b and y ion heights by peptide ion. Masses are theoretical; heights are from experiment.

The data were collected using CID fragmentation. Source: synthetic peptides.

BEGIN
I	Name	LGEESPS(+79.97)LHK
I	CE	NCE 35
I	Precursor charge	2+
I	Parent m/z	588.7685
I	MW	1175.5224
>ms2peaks
171.113|0.04 b2,
284.172|0.24 y2,
300.155|0.27 b3,
331.157|0.05 y5^2+,
374.673|0.03 y6^2+,
397.256|0.12 y3,
429.198|0.44 b4,
503.716|0.12 y8^2+,
515.716|0.05 b9^2+,
516.230|0.50 b5,
532.226|1.00 y9^2+,
564.254|0.31 y4,
613.283|0.07 b6,
661.307|0.70 y5,
748.339|0.52 y6,
780.281|0.10 b7,
877.382|0.30 y7,
893.365|0.03 b8,
1030.424|0.18 b9,
1063.446|0.03 y9
END

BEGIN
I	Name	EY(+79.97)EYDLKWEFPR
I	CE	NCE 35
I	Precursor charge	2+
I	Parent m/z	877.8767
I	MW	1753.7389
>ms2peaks
272.172|0.14 y2,
373.080|0.04 b2,
419.240|0.42 y3,
488.274|0.04 y7^2+,
502.122|0.06 b3,
545.788|0.02 y8^2+,
548.283|0.27 y4,
627.319|0.08 y9^2+,
665.185|0.02 b4,
691.841|0.10 y10^2+,
734.362|1.00 y5,
780.212|0.19 b5,
813.355|0.11 y11^2+,
862.457|0.48 y6,
893.296|0.12 b6,
975.541|0.67 y7,
1021.391|0.03 b7,
1090.568|0.20 y8,
1207.471|0.02 b8,
1253.631|0.09 y9,
1336.513|0.10 b9,
1382.674|0.03 y10,
1483.582|0.07 b10
END

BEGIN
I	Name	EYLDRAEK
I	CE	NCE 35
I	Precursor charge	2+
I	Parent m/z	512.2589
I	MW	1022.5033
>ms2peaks
293.113|0.01 b2,
366.206|0.01 y6^2+,
447.738|0.06 y7^2+,
503.294|1.00 y4,
618.321|0.02 y5,
731.405|0.04 y6,
877.405|0.04 b7
END

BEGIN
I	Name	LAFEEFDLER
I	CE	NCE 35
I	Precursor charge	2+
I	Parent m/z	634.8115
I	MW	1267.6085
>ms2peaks
185.128|0.03 b2,
304.162|0.07 y2,
332.197|0.08 b3,
417.246|0.11 y3,
461.239|0.11 b4,
532.273|0.21 y4,
542.751|1.00 y8^2+,
578.269|0.04 y9^2+,
590.282|0.15 b5,
679.341|0.45 y5,
737.350|0.08 b6,
808.384|0.53 y6,
852.377|0.07 b7,
937.426|0.35 y7,
965.461|0.05 b8,
1084.495|0.44 y8,
1094.504|0.05 b9,
1155.532|0.05 y9
END

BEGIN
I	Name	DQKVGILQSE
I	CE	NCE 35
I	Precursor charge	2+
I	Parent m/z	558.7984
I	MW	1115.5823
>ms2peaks
235.092|0.33 y2,
244.093|0.34 b2,
363.151|0.21 y3,
372.188|0.22 b3,
437.256|0.01 y8^2+,
441.756|0.05 b8^2+,
471.256|0.55 b4,
476.235|0.99 y4,
485.272|0.19 b9^2+,
501.285|0.09 y9^2+,
528.278|0.11 b5,
589.319|0.10 y5,
641.362|1.00 b6,
646.341|0.44 y6,
745.409|0.78 y7,
754.446|0.40 b7,
873.504|0.70 y8,
882.504|0.61 b8,
969.536|0.09 b9
END

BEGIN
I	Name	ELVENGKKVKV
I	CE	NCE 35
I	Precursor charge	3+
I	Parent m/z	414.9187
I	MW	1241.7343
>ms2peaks
386.756|0.30 y7^2+,
451.277|1.00 y8^2+,
500.811|0.90 y9^2+,
563.335|0.40 b10^2+
END

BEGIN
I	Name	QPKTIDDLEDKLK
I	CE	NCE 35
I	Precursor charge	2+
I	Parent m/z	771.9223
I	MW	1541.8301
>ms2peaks
226.119|0.04 b2,
260.197|0.28 y2,
342.190|0.18 b6^2+,
354.214|0.29 b3,
373.226|0.16 y6^2+,
388.292|0.04 y3,
399.703|0.03 b7^2+,
430.740|0.11 y7^2+,
455.261|0.31 b4,
456.245|0.12 b8^2+,
488.253|0.03 y8^2+,
503.319|0.03 y4,
544.795|0.57 y9^2+,
578.280|0.07 b10^2+,
595.319|0.02 y10^2+,
642.328|0.37 b11^2+,
659.367|0.17 y11^2+,
683.372|0.22 b6,
698.870|0.39 b12^2+,
707.893|0.32 y12^2+,
798.399|0.48 b7,
860.472|0.05 y7,
911.483|0.18 b8,
975.499|0.03 y8,
1040.526|0.07 b9,
1088.583|0.09 y9,
1155.553|0.24 b10,
1189.631|0.02 y10,
1283.648|1.00 b11,
1396.732|0.69 b12,
1414.779|0.07 y12
END

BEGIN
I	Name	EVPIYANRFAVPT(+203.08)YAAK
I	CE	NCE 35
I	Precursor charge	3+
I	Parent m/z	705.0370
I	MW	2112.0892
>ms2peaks
229.118|0.04 b2,
427.219|0.23 y6^2+,
476.753|0.08 y7^2+,
581.306|0.15 b10^2+,
630.840|0.42 b11^2+,
720.878|0.08 y11^2+,
756.377|0.08 y5,
837.928|0.12 y13^2+,
853.430|0.58 y6,
943.500|1.00 b8,
952.499|0.08 y7,
1260.674|0.04 b11
END

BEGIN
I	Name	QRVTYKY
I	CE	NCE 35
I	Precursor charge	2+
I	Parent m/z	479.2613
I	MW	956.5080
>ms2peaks
182.081|0.26 y1,
285.167|0.04 b2,
310.176|0.15 y2,
384.235|0.04 b3,
388.724|0.30 b6^2+,
473.239|0.04 y3,
485.283|0.11 b4,
648.346|1.00 b5,
673.356|0.02 y5,
776.441|0.45 b6
END

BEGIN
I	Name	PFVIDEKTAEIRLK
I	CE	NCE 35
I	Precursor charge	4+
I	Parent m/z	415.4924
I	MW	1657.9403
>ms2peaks
245.128|0.09 b2,
265.195|0.51 y4^2+,
329.716|0.02 y5^2+,
344.197|0.09 b3,
363.221|1.00 y9^3+,
365.235|0.04 y6^2+,
401.563|0.07 y10^3+,
439.258|0.04 y11^3+,
457.281|0.07 b4,
467.258|0.04 b12^3+,
472.280|0.31 y12^3+,
479.806|0.07 y8^2+,
501.269|0.07 b9^2+,
504.952|0.04 b13^3+,
521.303|0.18 y13^3+,
529.382|0.07 y4,
544.327|0.07 y9^2+,
565.790|0.09 b10^2+,
572.308|0.51 b5,
601.841|0.11 y10^2+,
658.425|0.29 y5,
701.350|0.04 b6
END

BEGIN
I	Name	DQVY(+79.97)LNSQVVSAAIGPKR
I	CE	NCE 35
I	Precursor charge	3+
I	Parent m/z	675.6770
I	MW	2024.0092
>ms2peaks
244.093|0.11 b2,
343.161|0.06 b3,
400.267|0.03 y3,
449.777|0.02 y9^2+,
457.288|0.04 y4,
499.311|0.03 y10^2+,
563.341|0.02 y11^2+,
570.372|0.03 y5,
586.191|0.09 b4,
606.857|0.07 y12^2+,
641.409|0.03 y6,
663.878|0.73 y13^2+,
699.275|0.02 b5,
712.446|0.02 y7,
720.420|0.27 y14^2+,
799.478|0.04 y8,
813.318|0.02 b6,
841.935|1.00 y15^2+,
891.469|0.86 y16^2+,
898.547|0.03 y9,
900.350|0.01 b7
END

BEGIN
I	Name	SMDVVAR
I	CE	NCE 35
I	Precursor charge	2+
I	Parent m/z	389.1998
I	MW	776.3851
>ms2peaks
175.119|0.01 y1,
219.080|0.28 b2,
246.156|0.05 y2,
334.107|0.12 b3,
345.224|0.20 y3,
433.175|0.10 b4,
444.293|0.12 y4,
532.244|0.04 b5,
559.320|1.00 y5,
603.281|0.01 b6
END

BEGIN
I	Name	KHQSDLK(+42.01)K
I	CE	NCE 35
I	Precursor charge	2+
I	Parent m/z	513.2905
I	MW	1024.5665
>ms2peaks
147.113|0.02 y1,
266.161|0.04 b2,
317.218|0.08 y2,
355.185|0.01 b6^2+,
394.220|0.01 b3,
430.302|0.09 y3,
440.238|0.07 b7^2+,
449.243|1.00 y7^2+,
481.252|0.25 b4,
545.329|0.01 y4,
596.279|0.06 b5,
632.361|0.07 y5,
709.363|0.02 b6,
760.420|0.10 y6,
879.468|0.10 b7,
897.479|0.17 y7
END